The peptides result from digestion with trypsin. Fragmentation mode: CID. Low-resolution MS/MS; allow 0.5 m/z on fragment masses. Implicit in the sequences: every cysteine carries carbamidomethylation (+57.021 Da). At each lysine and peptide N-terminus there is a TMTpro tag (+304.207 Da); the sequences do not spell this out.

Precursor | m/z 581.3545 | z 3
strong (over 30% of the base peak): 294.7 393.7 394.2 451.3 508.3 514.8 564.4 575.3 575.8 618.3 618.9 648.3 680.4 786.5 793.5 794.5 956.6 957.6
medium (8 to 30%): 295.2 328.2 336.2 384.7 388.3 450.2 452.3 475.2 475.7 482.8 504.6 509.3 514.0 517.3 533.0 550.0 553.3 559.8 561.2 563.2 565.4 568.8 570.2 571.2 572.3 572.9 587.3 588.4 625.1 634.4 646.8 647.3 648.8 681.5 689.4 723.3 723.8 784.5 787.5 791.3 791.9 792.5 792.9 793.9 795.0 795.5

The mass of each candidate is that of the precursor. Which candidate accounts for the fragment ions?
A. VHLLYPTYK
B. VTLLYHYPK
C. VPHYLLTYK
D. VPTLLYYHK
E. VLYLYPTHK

E (VLYLYPTHK). b and y ions with a match: 6 for A, 5 for B, 5 for C, 6 for D and 12 for E.

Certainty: 99%
Matched peaks: 294.7 (y2++), 393.7 (y4++), 451.3 (y1), 452.3 (y1 isotope), 475.2 (y5++), 517.3 (b2), 575.3 (p-H2O+++), 588.4 (y2), 646.8 (b8++), 680.4 (b3), 681.5 (b3 isotope), 689.4 (y3), 786.5 (y4), 787.5 (y4 isotope), 793.5 (b4), 956.6 (b5), 957.6 (b5 isotope)